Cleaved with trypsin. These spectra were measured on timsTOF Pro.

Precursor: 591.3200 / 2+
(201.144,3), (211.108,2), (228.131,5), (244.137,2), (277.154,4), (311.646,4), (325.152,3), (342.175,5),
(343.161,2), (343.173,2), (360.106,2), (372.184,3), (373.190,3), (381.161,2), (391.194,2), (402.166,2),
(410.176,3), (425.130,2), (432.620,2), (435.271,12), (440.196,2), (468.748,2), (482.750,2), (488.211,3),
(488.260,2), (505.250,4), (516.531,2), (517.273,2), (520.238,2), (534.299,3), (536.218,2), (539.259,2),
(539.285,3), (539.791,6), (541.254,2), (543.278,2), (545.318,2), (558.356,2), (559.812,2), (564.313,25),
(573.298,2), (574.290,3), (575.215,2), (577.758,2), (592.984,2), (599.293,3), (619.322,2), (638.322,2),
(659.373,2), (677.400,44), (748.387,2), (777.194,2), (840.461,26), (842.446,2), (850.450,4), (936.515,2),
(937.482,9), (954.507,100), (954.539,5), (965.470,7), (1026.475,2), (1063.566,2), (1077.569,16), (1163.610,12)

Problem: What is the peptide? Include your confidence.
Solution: NINYLEFLR (confident)

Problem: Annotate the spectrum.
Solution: y3 at 435.271 | y4 at 564.313 | y5 at 677.400 | y6 at 840.461 | y7 at 954.507 | y8^2 at 534.299 | b2 at 228.131 | b3 at 342.175 | b4 at 505.250 | y7-NH3 at 937.482 | y7-H2O^2 at 468.748 | b2-NH3 at 211.108 | b3-NH3 at 325.152 | b4-NH3 at 488.211 | internal YL at 277.154 | internal NYLE at 520.238

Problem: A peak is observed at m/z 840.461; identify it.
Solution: m/z 840.461 is labelled y6, which refers to the last 6 residues (YLEFLR), charge 1+.

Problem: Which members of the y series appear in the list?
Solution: y3, y4, y5, y6, y7 and y8.

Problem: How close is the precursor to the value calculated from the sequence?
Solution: The m/z calculates to 591.3193, so the error is +1.2 ppm.

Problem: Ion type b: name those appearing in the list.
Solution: b2, b3 and b4.